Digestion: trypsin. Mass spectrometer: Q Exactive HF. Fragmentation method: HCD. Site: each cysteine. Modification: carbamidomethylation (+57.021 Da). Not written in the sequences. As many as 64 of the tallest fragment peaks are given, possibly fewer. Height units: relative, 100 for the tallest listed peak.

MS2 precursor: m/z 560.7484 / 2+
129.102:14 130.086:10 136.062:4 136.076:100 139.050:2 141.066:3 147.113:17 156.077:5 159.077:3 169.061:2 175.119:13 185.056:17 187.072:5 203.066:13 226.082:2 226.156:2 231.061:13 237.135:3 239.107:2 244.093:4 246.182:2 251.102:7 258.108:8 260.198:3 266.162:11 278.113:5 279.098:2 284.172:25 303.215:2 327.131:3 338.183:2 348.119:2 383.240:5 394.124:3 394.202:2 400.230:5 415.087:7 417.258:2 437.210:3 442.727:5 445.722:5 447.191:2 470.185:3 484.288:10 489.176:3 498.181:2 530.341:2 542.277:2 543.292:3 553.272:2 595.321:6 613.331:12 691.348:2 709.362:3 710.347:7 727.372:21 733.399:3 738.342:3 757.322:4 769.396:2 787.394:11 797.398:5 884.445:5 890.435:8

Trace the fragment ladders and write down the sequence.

Given a precursor m/z of 560.7484 and a charge of 2+, the neutral mass equals 1119.482 Da.

y ions: C-terminus first, starting mass water plus a proton (19.018):
y1 147.113: +128.095 = K
y2 284.172: +137.059 = H
y3 383.240: +99.068 = V
y4 484.288: +101.048 = T
y5 613.331: +129.043 = E
y6 727.372: +114.041 = N
y7 890.435: +163.063 = Y
Interval from the last y ion to the full peptide (MH+): 230.05 = maybe D + D

Reading from the N-terminal end, the b series starts at a proton (1.007):
b2 231.061: +230.054 = maybe D + D
b3 394.124: +163.063 = Y

So far the sequence reads [gap 230.054]YNETVHK, with masses in place of the unread parts.

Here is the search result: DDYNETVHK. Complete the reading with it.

DD weighs 230.054, for the gap of 230.054.
Whole peptide: calculated 1119.483 Da, measured 1119.482.

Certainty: near certain, 99%
Marked peaks:
ion	m/z
Imm-Y	136.076
y2	284.172
y6	727.372
y1	147.113
y1-H2O	129.102
b2	231.061
a2	203.066
y5	613.331
y2-H2O	266.162
y1-NH3	130.086
y4	484.288
y7	890.435
int(DY-CO)	251.102
y6-NH3	710.347
y5-H2O	595.321
y3	383.240
y7 2+	445.722
int(YN)	278.113
int(NE)	244.093
y7-NH3 2+	437.210
int(VH)	237.135
b3	394.124
y6-H2O	709.362
int(TVH)	338.183
int(NE-H2O)	226.082
int(DY)	279.098